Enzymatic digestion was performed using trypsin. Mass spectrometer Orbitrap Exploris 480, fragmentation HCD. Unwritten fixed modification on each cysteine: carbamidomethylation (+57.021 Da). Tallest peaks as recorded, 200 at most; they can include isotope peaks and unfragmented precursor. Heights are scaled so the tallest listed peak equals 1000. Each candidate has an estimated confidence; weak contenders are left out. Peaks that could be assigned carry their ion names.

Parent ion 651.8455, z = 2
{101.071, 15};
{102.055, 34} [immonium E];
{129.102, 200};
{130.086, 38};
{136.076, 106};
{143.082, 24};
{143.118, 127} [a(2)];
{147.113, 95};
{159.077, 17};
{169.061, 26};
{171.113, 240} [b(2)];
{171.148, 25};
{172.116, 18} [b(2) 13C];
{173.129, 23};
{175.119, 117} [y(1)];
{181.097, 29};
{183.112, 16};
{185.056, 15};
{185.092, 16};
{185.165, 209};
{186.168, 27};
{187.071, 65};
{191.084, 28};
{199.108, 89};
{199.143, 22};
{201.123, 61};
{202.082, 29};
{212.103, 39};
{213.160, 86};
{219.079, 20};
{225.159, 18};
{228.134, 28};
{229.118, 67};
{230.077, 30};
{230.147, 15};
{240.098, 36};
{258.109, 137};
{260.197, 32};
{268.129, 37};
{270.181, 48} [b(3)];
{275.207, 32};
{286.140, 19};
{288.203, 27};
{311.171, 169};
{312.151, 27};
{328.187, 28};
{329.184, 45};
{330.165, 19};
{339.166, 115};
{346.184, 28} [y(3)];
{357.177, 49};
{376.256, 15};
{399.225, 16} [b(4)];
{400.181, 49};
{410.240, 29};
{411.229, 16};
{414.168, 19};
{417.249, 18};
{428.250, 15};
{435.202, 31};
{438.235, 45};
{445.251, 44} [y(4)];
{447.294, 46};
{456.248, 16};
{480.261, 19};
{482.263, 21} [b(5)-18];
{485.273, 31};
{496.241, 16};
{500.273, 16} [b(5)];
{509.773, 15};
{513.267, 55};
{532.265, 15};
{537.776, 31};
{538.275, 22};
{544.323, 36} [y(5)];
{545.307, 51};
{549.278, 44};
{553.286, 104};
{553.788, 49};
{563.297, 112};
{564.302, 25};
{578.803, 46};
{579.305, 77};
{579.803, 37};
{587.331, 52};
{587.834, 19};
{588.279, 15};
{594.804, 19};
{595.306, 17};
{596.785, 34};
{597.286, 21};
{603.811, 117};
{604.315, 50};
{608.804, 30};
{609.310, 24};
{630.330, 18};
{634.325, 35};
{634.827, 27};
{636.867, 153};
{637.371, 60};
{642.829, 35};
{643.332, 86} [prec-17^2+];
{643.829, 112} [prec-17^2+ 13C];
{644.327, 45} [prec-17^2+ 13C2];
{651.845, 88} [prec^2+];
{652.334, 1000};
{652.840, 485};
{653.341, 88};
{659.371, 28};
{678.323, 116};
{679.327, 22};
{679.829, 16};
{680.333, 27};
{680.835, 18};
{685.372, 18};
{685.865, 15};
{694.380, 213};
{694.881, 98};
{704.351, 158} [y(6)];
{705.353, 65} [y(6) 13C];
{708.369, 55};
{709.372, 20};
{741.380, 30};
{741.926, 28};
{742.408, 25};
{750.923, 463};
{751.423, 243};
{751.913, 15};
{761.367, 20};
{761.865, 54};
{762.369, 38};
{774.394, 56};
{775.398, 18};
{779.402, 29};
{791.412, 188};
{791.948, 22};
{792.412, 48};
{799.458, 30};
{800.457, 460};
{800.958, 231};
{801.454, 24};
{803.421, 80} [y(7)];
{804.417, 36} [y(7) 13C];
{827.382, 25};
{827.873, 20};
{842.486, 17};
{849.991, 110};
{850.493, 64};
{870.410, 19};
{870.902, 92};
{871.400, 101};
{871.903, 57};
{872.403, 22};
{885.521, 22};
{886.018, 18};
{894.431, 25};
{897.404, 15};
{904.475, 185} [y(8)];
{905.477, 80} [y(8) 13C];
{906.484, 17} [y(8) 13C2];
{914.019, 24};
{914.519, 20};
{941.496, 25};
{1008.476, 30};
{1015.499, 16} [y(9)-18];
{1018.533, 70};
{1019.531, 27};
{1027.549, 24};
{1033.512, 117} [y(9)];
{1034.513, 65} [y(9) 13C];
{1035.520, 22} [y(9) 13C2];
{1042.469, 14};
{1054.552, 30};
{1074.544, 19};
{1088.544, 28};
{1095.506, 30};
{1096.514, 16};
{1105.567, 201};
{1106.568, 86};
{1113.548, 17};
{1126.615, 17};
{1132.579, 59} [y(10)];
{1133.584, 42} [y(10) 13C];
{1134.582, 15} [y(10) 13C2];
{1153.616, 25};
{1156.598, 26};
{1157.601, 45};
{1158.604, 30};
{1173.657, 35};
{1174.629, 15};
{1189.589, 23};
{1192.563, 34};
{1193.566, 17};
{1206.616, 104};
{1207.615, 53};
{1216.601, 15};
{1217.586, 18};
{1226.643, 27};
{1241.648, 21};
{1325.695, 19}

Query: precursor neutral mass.
That works out to 1301.676 Da: (m/z − 1.00728) × 2.

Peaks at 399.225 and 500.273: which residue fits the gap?
Observed difference: 101.048. Matching residue: threonine (T). Residue mass: 101.048.

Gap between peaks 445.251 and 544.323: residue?
The gap equals 99.072 and corresponds to valine (V), which has a residue mass of 99.068.

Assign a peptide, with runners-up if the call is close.
AVVETVCVVNGR, probability 99%
Probably co-isolated: EGAVVIDVGTTRVPDATKK, 3+, precursor 652.70. Ions: 147.113 y(1), 187.071 b(2), 258.109 b(3), 275.207 y(2), 357.177 b(4), 376.256 y(3), 447.294 y(4), 456.248 b(5), 659.371 y(6), 941.496 b(10), 1173.657 y(11)